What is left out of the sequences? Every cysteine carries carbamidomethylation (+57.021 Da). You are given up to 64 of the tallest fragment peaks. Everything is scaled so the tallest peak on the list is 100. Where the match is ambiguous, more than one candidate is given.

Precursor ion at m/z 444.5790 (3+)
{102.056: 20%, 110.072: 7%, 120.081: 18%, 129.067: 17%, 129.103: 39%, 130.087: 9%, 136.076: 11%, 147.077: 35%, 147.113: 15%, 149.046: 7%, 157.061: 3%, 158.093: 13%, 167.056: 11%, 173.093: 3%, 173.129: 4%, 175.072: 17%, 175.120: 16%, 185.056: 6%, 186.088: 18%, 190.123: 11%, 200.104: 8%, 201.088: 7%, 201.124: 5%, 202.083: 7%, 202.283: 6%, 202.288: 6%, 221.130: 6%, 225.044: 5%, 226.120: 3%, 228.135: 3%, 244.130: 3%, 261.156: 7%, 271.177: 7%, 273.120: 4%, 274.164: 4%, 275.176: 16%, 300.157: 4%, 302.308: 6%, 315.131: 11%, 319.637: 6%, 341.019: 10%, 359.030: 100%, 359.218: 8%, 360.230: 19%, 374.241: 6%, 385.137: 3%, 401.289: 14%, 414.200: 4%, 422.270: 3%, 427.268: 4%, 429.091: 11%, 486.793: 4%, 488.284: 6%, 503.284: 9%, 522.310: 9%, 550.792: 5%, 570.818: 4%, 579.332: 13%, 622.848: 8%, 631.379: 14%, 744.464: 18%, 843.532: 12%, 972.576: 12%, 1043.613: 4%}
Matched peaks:
| m/z | ion |
|---|---|
| 102.056 | imm E |
| 129.103 | y1-H2O |
| 130.087 | y1-NH3 |
| 147.077 | a2 |
| 147.113 | y1 |
| 157.061 | b2-H2O |
| 175.072 | b2 |
| 244.130 | y2-NH3 |
| 261.156 | y2 |
| 273.120 | internal-SNA |
| 300.157 | internal-AEV |
| 315.131 | internal-NAE |
| 374.241 | y3 |
| 414.200 | internal-NAEV |
| 422.270 | y7++ |
| 486.793 | y8++ |
| 503.284 | y4 |
| 522.310 | y9++ |
| 570.818 | y10-NH3++ |
| 579.332 | y10++ |
| 622.848 | y11++ |
| 631.379 | y5 |
| 744.464 | y6 |
| 843.532 | y7 |
| 972.576 | y8 |
| 1043.613 | y9 |
What it could be:
1) SSNAEVIKELNK - high
Elemental formula: C56H98N16O21
Calculated monoisotopic mass: 1330.7092 Da
Mass error: +4.4 ppm
Intensity explained: 41%
Cleavages seen: 11 of 11
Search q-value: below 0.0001
Protein: Leucine-rich repeat protein SHOC-2 (SHOC2, A6QLV3)
Species: Bos taurus
Precursor neutral mass: 1330.715 Da

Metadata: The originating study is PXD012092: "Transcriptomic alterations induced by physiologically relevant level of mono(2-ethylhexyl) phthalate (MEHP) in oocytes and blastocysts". Organism of origin: Bos taurus. Conditions of this sample: material: in vitro matured oocytes (pool of 200). Digestion was done with trypsin. The instrument in this experiment was Q Exactive.